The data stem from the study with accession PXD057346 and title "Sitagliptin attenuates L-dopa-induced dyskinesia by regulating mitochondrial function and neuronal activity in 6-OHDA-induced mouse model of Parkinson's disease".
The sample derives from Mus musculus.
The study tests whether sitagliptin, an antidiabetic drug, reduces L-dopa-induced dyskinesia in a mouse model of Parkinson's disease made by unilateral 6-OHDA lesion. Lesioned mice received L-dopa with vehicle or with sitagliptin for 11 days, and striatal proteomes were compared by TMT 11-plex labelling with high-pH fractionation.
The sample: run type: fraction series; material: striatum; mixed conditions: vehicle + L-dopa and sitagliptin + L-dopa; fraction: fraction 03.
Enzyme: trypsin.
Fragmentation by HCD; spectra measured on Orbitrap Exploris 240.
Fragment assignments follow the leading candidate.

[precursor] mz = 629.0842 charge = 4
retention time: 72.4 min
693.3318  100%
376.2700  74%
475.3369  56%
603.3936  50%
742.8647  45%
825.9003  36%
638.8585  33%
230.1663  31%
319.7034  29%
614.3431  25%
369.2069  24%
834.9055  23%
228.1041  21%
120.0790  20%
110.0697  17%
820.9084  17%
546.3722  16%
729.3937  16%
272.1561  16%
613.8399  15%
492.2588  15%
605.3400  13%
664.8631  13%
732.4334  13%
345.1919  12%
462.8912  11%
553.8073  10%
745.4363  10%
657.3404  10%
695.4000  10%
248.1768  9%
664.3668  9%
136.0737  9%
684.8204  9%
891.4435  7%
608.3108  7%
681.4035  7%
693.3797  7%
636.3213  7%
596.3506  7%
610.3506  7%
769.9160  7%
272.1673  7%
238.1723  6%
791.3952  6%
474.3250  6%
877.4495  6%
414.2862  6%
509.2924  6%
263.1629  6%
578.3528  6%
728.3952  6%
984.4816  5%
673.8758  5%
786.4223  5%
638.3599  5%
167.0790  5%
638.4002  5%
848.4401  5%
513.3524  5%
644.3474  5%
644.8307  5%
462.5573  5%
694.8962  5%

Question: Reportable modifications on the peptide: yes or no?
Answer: Yes. What should be reported: a TMT 6/10/11-plex tag on the N-terminus and a TMT 6/10/11-plex tag on K18.

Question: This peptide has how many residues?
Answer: It contains 18 residues.

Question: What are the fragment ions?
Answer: 110.0697 (imm H); 120.0790 (imm F); 230.1663 (cleaved tag); 238.1723 (y2++); 345.1919 (b1+); 376.2700 (y1+); 462.5573 (b9+++); 475.3369 (y2+); 492.2588 (b2+); 546.3722 (y3+); 603.3936 (y4+); 605.3400 (b3+); 613.8399 (y10-NH3++); 684.8204 (b9-NH3++); 693.3318 (b9++); 732.4334 (y5+); 742.8647 (b10++); 791.3952 (b11++); 825.9003 (b12-H2O++); 834.9055 (b12++); 848.4401 (b5+); 891.4435 (b13++); 984.4816 (b15++)

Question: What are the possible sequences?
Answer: (tmt)-DFIWGHREDVPSLEGAVK(tmt)
Probability: 0.99

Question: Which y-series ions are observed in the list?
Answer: y1, y2, y3, y4 and y5.